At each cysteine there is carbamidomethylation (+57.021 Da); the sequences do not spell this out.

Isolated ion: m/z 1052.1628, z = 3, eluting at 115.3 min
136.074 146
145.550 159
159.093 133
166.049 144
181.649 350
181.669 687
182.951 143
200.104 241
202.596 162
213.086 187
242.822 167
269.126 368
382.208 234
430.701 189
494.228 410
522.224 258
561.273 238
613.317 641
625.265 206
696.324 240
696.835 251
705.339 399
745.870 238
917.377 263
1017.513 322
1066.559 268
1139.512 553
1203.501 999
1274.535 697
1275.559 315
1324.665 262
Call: AQSILDNQFYQTVATSLAGTQEYMAM(ox)EK, probable, 85%; else other, outside chance, 15%
Formula: C136H212N34O48S2; Precursor error: +1.0 ppm; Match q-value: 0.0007; Protein: ATPase BagB (bagB, I6Y498); Protein positions: 111-138; Residues the ladder does not order: A1-Q2, S3-F9, Y10-L17, G19-Q21, E22-Y23, A25-K28
Annotation:
136.074 146 immonium Y
145.550 159 n/a
159.093 133 n/a
166.049 144 n/a
181.649 350 n/a
181.669 687 n/a
182.951 143 n/a
200.104 241 b2
202.596 162 n/a
213.086 187 n/a
242.822 167 n/a
269.126 368 b3-H2O
382.208 234 b4-H2O
430.701 189 n/a
494.228 410 y4
522.224 258 n/a
561.273 238 y5-CH4SO
613.317 641 n/a
625.265 206 y5
696.324 240 n/a
696.835 251 n/a
705.339 399 n/a
745.870 238 n/a
917.377 263 y7
1017.513 322 b9
1066.559 268 n/a
1139.512 553 y10-CH4SO
1203.501 999 y10
1274.535 697 y11
1275.559 315 n/a
1324.665 262 n/a

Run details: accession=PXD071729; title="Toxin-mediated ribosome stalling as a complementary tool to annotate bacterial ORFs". Species: Mycobacterium tuberculosis H37Rv. The proteins had been digested by trypsin. These spectra were measured on Orbitrap Eclipse.